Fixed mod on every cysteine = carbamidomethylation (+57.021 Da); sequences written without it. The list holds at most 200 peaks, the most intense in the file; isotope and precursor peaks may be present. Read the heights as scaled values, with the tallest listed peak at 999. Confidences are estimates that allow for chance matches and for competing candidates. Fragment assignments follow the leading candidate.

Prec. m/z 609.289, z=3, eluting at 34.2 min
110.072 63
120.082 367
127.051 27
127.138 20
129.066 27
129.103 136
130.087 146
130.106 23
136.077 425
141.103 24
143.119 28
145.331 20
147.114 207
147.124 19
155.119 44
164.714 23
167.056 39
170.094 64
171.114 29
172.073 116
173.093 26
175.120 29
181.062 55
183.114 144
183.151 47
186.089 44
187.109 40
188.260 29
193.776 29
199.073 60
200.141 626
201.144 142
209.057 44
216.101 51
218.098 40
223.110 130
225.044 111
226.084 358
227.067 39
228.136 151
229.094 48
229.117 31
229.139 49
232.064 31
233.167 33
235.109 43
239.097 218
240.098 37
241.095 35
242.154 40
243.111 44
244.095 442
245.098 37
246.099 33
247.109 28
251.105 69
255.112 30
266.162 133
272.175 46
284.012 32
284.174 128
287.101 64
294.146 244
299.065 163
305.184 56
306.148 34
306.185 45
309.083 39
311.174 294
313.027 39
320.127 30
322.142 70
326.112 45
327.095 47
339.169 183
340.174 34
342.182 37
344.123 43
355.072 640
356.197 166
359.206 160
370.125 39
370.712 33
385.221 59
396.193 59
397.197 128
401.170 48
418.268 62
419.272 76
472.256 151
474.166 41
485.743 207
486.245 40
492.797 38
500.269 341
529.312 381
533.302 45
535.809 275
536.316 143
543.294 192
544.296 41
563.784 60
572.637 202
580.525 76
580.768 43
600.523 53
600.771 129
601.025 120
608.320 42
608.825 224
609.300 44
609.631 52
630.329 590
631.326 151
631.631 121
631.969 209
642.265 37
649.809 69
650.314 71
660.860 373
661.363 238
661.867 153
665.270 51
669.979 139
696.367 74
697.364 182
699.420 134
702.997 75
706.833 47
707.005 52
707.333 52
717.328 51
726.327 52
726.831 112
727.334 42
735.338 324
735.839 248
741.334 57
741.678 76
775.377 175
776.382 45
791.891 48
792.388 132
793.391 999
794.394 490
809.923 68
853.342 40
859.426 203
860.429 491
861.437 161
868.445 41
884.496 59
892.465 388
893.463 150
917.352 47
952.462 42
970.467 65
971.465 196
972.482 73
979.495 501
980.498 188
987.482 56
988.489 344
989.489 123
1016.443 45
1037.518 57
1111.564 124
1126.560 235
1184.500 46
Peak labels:
| m/z | ion |
|---|---|
| 793.391 | y7 |
| 200.141 | int(NI-CO) |
| 630.329 | y6 |
| 979.495 | y9 |
| 794.394 | y7 isotope |
| 244.095 | b2 |
| 136.077 | imm. Y |
| 892.465 | y8 |
| 120.082 | imm. F |
| 226.084 | b2-H2O |
| 735.338 | y14++ |
| 735.839 | y14++ isotope |
| 1126.560 | y10 |
| 147.114 | y1 |
| 543.294 | y5 |
| 980.498 | y9 isotope |
| 339.169 | b3-H2O |
| 775.377 | y7-H2O |
| 228.136 | int(NI) |
| 472.256 | y4 |
| 893.463 | y8 isotope |
| 130.087 | y1-NH3 |
| 201.144 | int(NI-CO) isotope |
| 129.103 | y1-H2O |
| 266.162 | y2-H2O |
| 223.110 | int(YS-CO) |
| 284.174 | y2 |
| 397.197 | y7++ |
| 172.073 | int(GN) |
| 726.831 | y14-NH3++ |
| 650.314 | y12++ isotope |
| 322.142 | int(YSA) |
| 251.105 | int(YS) |
| 649.809 | y12++ |
| 287.101 | int(NGD) |
| 110.072 | imm. H |
| 563.784 | y10++ |
| 396.193 | b4-H2O |
| 385.221 | y3 |
| 726.327 | y14-H2O++ |
| 707.333 | y13++ isotope |
| 216.101 | a2 |
| 229.139 | int(NI) isotope |
| 791.891 | y15++ |
| 229.094 | int(GNG) |
| 706.833 | y13++ |
| 776.382 | y7-H2O isotope |
| 1016.443 | b10-NH3 |
| 235.109 | int(FS) |
| 344.123 | int(GNGD) |
| 727.334 | y14-NH3++ isotope |
| 544.296 | y5 isotope |
| 187.109 | int(SV) |
| 227.067 | b2-NH3 |
| 342.182 | int(IGNG) |
| 245.098 | b2 isotope |
| 340.174 | b3-H2O isotope |
| 320.127 | int(GDF) |
| 171.114 | int(IG) |
| 143.119 | int(IG-CO) |
| 130.106 | y1-H2O isotope |
First choice: ENIGNGDFSVYSASTHK (confidence 99%)
Theoretical neutral mass: 1824.8279 Da | Matched intensity: 48% | Cleavages seen: 14 of 16 | Source protein: Hypoxia-inducible factor 1-alpha inhibitor (HIF1AN, Q9NWT6) | Location: 83-99 | Species: Homo sapiens | Precursor neutral mass: 1824.845 Da

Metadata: Material from Homo sapiens was analysed. Fragmentation: HCD.